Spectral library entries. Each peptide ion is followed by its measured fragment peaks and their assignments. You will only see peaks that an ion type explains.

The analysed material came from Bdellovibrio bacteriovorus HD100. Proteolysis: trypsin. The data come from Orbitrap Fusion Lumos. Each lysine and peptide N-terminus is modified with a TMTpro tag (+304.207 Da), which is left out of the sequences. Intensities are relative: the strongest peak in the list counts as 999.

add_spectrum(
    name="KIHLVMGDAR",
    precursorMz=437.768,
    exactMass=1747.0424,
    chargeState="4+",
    Mz=np.array([110.0711, 213.1595, 229.1291, 246.1557, 304.0966, 305.2150, 329.8910, 369.2616, 418.2033, 425.8039, 494.3331, 549.2441, 550.8735, 648.3123, 761.3953]),
    relInt=np.array([330, 18, 37, 519, 41, 45, 227, 369, 70, 999, 639, 303, 35, 313, 60]),
    annotation=["imm H", "int LV", "y2-NH3", "y2", "int MGD", "cleaved tag", "b3+++", "b1++", "y4", "b2++", "b3++", "y5", "b4++", "y6", "y7"]
)
P(correct): 99%